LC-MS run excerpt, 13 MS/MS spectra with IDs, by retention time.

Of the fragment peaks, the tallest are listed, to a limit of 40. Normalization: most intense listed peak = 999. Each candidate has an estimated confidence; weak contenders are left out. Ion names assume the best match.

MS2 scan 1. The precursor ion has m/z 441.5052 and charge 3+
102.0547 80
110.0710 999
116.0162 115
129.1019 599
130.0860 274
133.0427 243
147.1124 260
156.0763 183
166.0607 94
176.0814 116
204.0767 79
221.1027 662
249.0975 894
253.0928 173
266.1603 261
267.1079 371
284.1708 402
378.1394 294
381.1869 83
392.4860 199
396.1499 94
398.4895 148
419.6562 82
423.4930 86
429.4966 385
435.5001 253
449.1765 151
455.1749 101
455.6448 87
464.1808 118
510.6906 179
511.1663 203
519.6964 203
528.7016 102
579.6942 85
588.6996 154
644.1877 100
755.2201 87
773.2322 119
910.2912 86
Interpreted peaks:
imm(H)	110.0710
b2-H2O	249.0975
y1-H2O	129.1019
y2	284.1708
b2	267.1079
b3-H2O	378.1394
y1-NH3	130.0860
y2-H2O	266.1603
y1	147.1124
parent-H2O^3+	435.5001
imm(C(cam))	133.0427
b8-H2O^2+	511.1663
y8-H2O^2+	519.6964
internal HD	253.0928
b9^2+	588.6996
b4-H2O	449.1765
y9^3+	398.4895
y7^2+	464.1808
y8^2+	528.7016
y7-H2O^2+	455.1749
b3	396.1499
b9-H2O^2+	579.6942
y3-H2O	381.1869
y6-H2O^2+	419.6562
a1	102.0547
Assignment: EHEAC(cam)C(cam)HDHK (90%)

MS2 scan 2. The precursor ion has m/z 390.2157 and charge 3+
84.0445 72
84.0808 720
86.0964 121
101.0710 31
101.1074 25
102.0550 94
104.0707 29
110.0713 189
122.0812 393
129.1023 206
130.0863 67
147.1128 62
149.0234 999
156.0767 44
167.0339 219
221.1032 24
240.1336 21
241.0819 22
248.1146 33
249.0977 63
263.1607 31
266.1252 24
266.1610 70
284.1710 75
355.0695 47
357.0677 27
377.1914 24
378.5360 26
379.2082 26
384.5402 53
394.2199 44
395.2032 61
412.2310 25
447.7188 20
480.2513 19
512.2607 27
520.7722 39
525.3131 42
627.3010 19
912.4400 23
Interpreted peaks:
imm(K-NH3)	84.0808
b2^2+	129.1023
imm(H)	110.0713
imm(L/I)	86.0964
imm(E)	102.0550
y2	284.1710
imm(E-H2O)	84.0445
y2-H2O	266.1610
y1-NH3	130.0863
y1	147.1128
y3-NH3	395.2032
parent-NH3^3+	384.5402
y3-H2O	394.2199
y4	525.3131
y8^2+	520.7722
y4^2+	263.1607
imm(Q)	101.0710
y8-NH3^2+	512.2607
b6^2+	379.2082
y3	412.2310
a1	101.1074
y7	912.4400
y7-H2O^2+	447.7188
b5-NH3	627.3010
Assignment: KKEEELQHK (99%)

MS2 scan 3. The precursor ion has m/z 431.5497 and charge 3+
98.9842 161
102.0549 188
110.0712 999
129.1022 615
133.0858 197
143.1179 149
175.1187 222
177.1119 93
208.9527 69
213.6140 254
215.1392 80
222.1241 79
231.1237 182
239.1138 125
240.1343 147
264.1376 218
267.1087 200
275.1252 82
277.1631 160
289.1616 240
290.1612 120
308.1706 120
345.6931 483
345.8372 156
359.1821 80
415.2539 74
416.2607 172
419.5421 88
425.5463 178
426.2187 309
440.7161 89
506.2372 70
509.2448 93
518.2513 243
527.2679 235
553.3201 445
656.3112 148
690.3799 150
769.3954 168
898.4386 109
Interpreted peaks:
imm(H)	110.0712
y3	426.2187
y3^2+	213.6140
y8^2+	518.2513
y2	289.1616
y4	527.2679
y1	175.1187
y4^2+	264.1376
internal HE	267.1087
a1	102.0549
parent-H2O^3+	425.5463
y6	769.3954
y8^3+	345.8372
y5	656.3112
b2-H2O	240.1343
internal TH	239.1138
y7	898.4386
y8-H2O^2+	509.2448
y7-H2O^2+	440.7161
b4-H2O	506.2372
Assignment: EKHELETHNR (99%)

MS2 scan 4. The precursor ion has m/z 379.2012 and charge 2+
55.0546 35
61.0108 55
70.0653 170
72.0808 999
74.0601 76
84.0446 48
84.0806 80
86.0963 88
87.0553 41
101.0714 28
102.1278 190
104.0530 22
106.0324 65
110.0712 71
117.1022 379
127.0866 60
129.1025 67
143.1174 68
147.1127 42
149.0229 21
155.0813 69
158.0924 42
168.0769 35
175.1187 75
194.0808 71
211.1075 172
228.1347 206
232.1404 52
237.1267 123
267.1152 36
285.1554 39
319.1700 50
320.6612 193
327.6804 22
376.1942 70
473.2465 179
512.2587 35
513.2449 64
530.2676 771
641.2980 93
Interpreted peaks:
imm(V)	72.0808
y6	530.2676
b2	228.1347
y7-H2O^2+	320.6612
y5	473.2465
b2-NH3	211.1075
imm(P)	70.0653
y5^2+	237.1267
y7-NH3	641.2980
y1	175.1187
y4	376.1942
internal GP	155.0813
y6-NH3	513.2449
internal GP-CO	127.0866
y2	232.1404
y3	319.1700
imm(Q-NH3)	84.0446
y1-NH3	158.0924
b3	285.1554
y6-H2O	512.2587
imm(Q)	101.0714
Assignment: VQGPGSGR (99%)

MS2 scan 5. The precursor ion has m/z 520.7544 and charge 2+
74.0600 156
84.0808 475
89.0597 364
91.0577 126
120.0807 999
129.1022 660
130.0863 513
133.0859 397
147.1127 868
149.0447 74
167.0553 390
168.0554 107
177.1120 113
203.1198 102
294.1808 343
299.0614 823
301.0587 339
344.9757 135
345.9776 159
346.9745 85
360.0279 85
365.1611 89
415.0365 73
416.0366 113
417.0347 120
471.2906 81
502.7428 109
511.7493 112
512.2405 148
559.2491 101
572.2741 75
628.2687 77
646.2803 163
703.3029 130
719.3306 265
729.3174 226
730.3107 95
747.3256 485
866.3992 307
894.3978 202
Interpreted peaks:
imm(F)	120.0807
y1	147.1127
y1-H2O	129.1022
y1-NH3	130.0863
b7	747.3256
imm(K-NH3)	84.0808
y2	294.1808
y8-H2O	866.3992
a7	719.3306
b7-H2O	729.3174
b8	894.3978
b6	646.2803
imm(T)	74.0600
parent-NH3^2+	512.2405
parent-H2O^2+	511.7493
b5	559.2491
b7-NH3	730.3107
b7-H2O^2+	365.1611
b6-H2O	628.2687
Assignment: REESGSTFK (99%)

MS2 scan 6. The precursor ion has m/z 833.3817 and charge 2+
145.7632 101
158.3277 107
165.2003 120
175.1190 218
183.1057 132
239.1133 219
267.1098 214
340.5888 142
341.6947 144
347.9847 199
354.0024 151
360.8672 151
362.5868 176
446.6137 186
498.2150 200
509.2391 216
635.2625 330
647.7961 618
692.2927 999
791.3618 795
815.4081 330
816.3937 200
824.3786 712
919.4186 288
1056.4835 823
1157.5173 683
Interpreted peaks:
y5	692.2927
y8	1056.4835
y6	791.3618
parent-H2O^2+	824.3786
y9	1157.5173
y10^2+	647.7961
y4	635.2625
y7	919.4186
internal HT	239.1133
y1	175.1190
b4	509.2391
internal EH	267.1098
y3	498.2150
Assignment: IEEHTHQVGHC(cam)YR (99%)

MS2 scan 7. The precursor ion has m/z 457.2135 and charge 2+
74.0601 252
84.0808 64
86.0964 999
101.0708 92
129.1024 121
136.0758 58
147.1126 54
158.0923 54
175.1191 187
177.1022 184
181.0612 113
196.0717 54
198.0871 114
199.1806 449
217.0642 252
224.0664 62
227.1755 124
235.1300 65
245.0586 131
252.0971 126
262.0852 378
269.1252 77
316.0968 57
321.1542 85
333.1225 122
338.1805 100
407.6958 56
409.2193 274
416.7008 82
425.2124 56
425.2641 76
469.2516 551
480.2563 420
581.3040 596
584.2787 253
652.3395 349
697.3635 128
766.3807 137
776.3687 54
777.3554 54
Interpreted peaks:
y5	581.3040
y4	480.2563
b2	262.0852
y6	652.3395
y3	409.2193
imm(T)	74.0601
y1	175.1191
y7	766.3807
b2-NH3	245.0586
b3	333.1225
b2-CH4SO	198.0871
y2	338.1805
y2-NH3	321.1542
b3-CH4SO	269.1252
imm(Y)	136.0758
b3-NH3	316.0968
parent-CH4SO^2+	425.2124
y1-NH3	158.0923
Assignment: M(ox)NATAAYR (99%)

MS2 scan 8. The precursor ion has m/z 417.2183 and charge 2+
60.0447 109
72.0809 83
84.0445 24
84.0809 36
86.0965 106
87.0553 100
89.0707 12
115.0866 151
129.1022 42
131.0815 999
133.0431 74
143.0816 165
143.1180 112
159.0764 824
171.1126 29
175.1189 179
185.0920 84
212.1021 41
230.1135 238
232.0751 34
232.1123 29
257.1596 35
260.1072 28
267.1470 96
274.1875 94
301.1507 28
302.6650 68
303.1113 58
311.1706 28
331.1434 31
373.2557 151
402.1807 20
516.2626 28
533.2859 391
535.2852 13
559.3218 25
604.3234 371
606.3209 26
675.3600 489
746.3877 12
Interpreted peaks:
a2	131.0815
b2	159.0764
y6	675.3600
y4	533.2859
y5	604.3234
b3	230.1135
y1	175.1189
internal AA	143.0816
y3	373.2557
internal AA-CO	115.0866
a1	60.0447
y4^2+	267.1470
y2	274.1875
imm(V)	72.0809
imm(C(cam))	133.0431
y5^2+	302.6650
internal AAC(cam)	303.1113
b3-H2O	212.1021
y2-NH3	257.1596
internal AC(cam)	232.0751
internal AC(cam)V	331.1434
internal C(cam)V-CO	232.1123
b4	301.1507
y4-NH3	516.2626
internal C(cam)V	260.1072
internal AAC(cam)V	402.1807
Assignment: SAAAC(cam)VVR (99%)

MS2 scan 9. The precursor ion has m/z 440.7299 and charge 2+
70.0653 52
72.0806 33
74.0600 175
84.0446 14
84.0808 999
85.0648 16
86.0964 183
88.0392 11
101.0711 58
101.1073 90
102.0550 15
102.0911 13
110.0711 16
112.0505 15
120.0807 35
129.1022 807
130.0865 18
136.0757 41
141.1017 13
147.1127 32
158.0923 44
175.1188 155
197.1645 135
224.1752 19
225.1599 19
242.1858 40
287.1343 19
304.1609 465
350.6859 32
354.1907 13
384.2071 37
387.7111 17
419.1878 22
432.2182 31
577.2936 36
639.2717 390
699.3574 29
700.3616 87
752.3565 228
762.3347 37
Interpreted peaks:
imm(K-NH3)	84.0808
y2	304.1609
y5	639.2717
y6	752.3565
imm(L/I)	86.0964
y1	175.1188
a1	101.1073
y1-NH3	158.0923
imm(Y)	136.0757
b2	242.1858
b5	577.2936
parent-NH3^2+	432.2182
y3	419.1878
y2-NH3	287.1343
b2-H2O	224.1752
b2-NH3	225.1599
imm(E)	102.0550
imm(E-H2O)	84.0446
imm(D)	88.0392
Assignment: KLGYDER (99%)

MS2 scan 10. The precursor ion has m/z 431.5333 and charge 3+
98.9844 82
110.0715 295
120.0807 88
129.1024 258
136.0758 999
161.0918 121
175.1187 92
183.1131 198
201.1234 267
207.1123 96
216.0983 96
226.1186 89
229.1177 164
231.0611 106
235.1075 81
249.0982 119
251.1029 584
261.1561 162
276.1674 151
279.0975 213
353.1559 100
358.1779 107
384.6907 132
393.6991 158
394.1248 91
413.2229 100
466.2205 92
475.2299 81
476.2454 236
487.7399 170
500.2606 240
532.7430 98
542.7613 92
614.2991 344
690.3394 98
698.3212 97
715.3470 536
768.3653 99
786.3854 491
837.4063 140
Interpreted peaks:
imm(Y)	136.0758
internal DY-CO	251.1029
y6	715.3470
y7	786.3854
y5	614.2991
imm(H)	110.0715
a2	201.1234
y4	500.2606
internal DY	279.0975
b2	229.1177
y7^2+	393.6991
y2	276.1674
y7-H2O^2+	384.6907
y6^2+	358.1779
internal DD	231.0611
y3	413.2229
y7-H2O	768.3653
y9^2+	532.7430
y6-NH3	698.3212
y3^2+	207.1123
internal TN	216.0983
y8-H2O^2+	466.2205
y1	175.1187
internal DDY	394.1248
y8^2+	475.2299
internal YA	235.1075
Assignment: LDDYATNSHTR (99%)

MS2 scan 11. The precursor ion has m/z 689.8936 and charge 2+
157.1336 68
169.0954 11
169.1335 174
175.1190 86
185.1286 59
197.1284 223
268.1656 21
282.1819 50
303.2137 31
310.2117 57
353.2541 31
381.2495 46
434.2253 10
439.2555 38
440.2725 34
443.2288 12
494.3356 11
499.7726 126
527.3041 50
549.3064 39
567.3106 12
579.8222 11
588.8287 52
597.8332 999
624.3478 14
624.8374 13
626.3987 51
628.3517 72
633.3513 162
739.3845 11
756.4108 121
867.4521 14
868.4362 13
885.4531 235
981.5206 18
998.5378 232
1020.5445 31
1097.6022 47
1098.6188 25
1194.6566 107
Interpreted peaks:
y10^2+	597.8332
y7	885.4531
y8	998.5378
internal PV	197.1284
internal PV-CO	169.1335
y11^2+	633.3513
y8^2+	499.7726
y6	756.4108
y10	1194.6566
y1	175.1190
y5	628.3517
a2	157.1336
b2	185.1286
internal PVI	310.2117
y10-H2O^2+	588.8287
y4	527.3041
b3	282.1819
y9	1097.6022
b4	381.2495
y9^2+	549.3064
internal PVIE	439.2555
y3	440.2725
a4	353.2541
y2	303.2137
internal APV	268.1656
y11-H2O^2+	624.3478
y11-NH3^2+	624.8374
internal PVIEQ	567.3106
y7^2+	443.2288
internal AP	169.0954
y6-NH3	739.3845
b5	494.3356
y7-H2O^2+	434.2253
Assignment: IAPVIEQTSHKR (99%)

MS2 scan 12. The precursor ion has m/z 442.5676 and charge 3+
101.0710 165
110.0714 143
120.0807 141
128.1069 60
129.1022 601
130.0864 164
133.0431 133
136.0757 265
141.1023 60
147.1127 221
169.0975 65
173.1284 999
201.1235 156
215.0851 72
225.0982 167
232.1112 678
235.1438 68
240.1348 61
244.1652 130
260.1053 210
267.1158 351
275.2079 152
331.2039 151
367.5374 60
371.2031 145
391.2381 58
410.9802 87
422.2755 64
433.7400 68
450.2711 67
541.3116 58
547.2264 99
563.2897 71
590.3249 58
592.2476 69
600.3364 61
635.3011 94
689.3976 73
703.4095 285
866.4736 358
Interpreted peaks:
a2	173.1284
y1-H2O	129.1022
y8	866.4736
y7	703.4095
imm(Y)	136.0757
y1	147.1127
imm(Q)	101.0710
y1-NH3	130.0864
b2	201.1235
y2	275.2079
imm(C(cam))	133.0431
y10^2+	563.2897
y8^2+	433.7400
Assignment: TVC(cam)VYGGQSVKK (90%)

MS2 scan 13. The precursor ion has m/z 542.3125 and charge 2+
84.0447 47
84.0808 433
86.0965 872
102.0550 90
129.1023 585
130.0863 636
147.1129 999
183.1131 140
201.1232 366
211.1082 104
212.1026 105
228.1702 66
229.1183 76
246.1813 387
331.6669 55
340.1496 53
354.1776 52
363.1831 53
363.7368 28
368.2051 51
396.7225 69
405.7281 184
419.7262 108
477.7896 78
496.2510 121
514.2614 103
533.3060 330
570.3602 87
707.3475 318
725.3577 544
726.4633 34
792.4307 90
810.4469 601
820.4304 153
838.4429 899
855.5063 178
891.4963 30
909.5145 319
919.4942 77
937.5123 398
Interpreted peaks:
y1	147.1129
b7	838.4429
imm(L/I)	86.0965
y1-NH3	130.0863
a7	810.4469
y1-H2O	129.1023
b6	725.3577
imm(K-NH3)	84.0808
b8	937.5123
y2	246.1813
a2	201.1232
parent-H2O^2+	533.3060
a8	909.5145
b6-H2O	707.3475
y7	855.5063
b7-H2O	820.4304
b4-H2O	496.2510
b7^2+	419.7262
internal PN	212.1026
b2-H2O	211.1082
b4	514.2614
a1	102.0550
y5	570.3602
y8^2+	477.7896
b8-H2O	919.4942
b2	229.1183
y2-H2O	228.1702
b6^2+	363.1831
b3-H2O	340.1496
b6-H2O^2+	354.1776
internal RPN	368.2051
imm(E-H2O)	84.0447
y6	726.4633
y6^2+	363.7368
Assignment: EVERPNIVK (99%)

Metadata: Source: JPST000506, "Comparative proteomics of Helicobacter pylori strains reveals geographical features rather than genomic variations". Bacterial cell lysates digested with trypsin, with phosphopeptide analysis; LC-MS/MS on Q Exactive and TripleTOF 5600 instruments. Enzyme: trypsin.